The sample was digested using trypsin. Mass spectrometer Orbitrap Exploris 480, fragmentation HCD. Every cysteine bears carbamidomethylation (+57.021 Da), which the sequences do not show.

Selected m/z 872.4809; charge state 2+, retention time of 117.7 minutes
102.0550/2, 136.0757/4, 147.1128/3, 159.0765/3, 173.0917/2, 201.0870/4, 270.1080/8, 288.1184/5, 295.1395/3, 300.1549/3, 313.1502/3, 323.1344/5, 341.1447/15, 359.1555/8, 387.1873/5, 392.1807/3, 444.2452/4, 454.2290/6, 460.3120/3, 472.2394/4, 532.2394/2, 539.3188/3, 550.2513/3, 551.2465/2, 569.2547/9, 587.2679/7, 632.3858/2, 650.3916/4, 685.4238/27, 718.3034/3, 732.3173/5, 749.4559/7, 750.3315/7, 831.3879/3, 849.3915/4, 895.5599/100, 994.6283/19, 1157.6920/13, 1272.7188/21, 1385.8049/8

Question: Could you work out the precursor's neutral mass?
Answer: 1742.947 Da, obtained as 2 × (m/z − 1.00728).

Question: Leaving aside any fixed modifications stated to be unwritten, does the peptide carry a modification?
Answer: None.

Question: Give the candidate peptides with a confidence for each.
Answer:
* EASALDYVPLPQTLVK [0.99]

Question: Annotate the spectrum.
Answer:
y1 +K	147.1128
y4 +TLV	460.3120
y6 +PQ	685.4238
y8 +PL	895.5599
y9 +V	994.6283
y10 +Y	1157.6920
y11 +D	1272.7188
y12 +L	1385.8049
b2 +EA	201.0870
b3 +S	288.1184
b4 +A	359.1555
b5 +L	472.2394
b6 +D	587.2679
b7 +Y	750.3315
b8 +V	849.3915
b3-H2O	270.1080
b4-H2O	341.1447
b5-H2O	454.2290
b6-H2O	569.2547
b7-H2O	732.3173
b8-H2O	831.3879
a1	102.0550
a2	173.0917
a5	444.2452
internal-AS	159.0765
internal-ALD	300.1549
internal-SALD	387.1873
internal-LDY	392.1807
internal-PQTLV	539.3188
Imm-Y	136.0757

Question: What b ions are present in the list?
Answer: b2, b3, b4, b5, b6, b7 and b8.

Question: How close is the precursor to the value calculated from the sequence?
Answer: We calculate m/z 872.4800, so the error is +1.0 ppm.